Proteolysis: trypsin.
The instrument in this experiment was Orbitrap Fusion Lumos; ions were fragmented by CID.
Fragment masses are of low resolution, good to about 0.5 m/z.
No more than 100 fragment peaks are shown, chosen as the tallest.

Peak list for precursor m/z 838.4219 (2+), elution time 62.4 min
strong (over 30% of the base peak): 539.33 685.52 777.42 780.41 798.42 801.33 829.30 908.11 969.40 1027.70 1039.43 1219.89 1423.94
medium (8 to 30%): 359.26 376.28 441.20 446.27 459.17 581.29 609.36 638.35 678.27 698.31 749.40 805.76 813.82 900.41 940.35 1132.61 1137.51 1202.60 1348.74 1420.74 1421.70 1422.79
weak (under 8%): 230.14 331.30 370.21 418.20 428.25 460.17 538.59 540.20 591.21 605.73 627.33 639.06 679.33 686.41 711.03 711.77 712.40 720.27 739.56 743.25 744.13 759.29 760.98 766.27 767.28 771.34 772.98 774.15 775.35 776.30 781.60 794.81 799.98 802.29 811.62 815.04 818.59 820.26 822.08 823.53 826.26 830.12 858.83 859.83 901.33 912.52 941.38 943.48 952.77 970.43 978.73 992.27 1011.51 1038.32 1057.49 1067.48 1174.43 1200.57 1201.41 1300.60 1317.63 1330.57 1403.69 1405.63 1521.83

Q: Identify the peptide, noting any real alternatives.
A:
1) (+229.16)-ESYS(+79.97)VYVYK(+229.16) (very strong)

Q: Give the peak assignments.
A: a1 = 331.30, b1 = 359.26, y1 = 376.28, a2 = 418.20, b2-H2O = 428.25, b2 = 446.27, y2 = 539.33, y2 M+1 = 540.20, a3 = 581.29, b3-H2O = 591.21, b3 = 609.36, y3 = 638.35, b4-H3PO4 = 678.27, b4-H3PO4 M+1 = 679.33, b5-H3PO4 = 777.42, y4 = 801.33, y4 M+1 = 802.29, precursor-H2O 2+ = 829.30, y5 = 900.41, y5 M+1 = 901.33, b6-H3PO4 = 940.35, b6-H3PO4 M+1 = 941.38, y6-H3PO4 = 969.40, y6-H3PO4 M+1 = 970.43, b6 = 1038.32, b7-H3PO4 = 1039.43, y6 = 1067.48, y7-H3PO4 = 1132.61, b7 = 1137.51, b8-H3PO4 = 1202.60, y8-H3PO4 = 1219.89, y8 = 1317.63

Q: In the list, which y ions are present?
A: y1, y2, y3, y4, y5, y6 and y8.

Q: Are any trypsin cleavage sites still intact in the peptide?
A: Zero missed sites.